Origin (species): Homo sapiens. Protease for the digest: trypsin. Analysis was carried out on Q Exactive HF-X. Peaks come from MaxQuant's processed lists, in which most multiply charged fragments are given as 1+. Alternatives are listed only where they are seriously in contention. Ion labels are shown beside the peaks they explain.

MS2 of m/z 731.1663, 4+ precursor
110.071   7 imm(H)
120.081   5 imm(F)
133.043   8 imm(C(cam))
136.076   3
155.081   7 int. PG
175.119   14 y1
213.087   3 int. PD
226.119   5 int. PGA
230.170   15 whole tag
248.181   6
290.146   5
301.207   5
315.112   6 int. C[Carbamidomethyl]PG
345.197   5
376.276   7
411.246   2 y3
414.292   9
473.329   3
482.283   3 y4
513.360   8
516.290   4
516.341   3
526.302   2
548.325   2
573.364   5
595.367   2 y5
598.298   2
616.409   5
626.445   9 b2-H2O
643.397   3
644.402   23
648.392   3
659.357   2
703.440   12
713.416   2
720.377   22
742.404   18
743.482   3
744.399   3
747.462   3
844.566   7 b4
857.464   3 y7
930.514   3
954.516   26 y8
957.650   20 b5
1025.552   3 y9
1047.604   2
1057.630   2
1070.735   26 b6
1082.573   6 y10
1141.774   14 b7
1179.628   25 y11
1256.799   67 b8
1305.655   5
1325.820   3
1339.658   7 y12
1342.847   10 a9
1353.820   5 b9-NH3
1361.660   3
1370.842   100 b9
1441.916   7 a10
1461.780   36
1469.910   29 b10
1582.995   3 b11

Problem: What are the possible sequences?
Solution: [TMT6plex]-K[TMT6plex]GTVLLADNVIC[Carbamidomethyl]PGAPDFLAHVR
Assignment confidence: almost certain

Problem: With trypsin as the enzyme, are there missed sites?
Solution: missed=1; after K1.